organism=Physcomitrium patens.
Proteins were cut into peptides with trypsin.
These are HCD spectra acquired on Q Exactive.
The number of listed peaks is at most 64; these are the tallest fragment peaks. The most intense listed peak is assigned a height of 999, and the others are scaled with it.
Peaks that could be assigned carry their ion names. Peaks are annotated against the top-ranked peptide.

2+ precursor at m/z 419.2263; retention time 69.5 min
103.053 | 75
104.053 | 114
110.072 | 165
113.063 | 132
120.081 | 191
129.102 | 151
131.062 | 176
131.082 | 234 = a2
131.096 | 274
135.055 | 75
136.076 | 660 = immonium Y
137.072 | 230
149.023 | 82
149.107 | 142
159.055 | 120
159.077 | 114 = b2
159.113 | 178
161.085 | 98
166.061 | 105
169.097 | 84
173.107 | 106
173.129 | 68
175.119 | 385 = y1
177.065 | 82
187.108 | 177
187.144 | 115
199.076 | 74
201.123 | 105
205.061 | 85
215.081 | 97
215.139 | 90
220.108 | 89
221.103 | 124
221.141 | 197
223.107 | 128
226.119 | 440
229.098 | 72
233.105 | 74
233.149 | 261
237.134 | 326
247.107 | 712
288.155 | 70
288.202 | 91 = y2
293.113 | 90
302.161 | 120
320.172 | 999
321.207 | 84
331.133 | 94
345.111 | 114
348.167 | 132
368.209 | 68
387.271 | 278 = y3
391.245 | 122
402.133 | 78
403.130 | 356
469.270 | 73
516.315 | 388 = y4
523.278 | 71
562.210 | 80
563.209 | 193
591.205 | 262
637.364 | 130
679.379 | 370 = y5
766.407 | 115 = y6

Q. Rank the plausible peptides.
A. ASYEVLR
Confidence: secure
Next best: none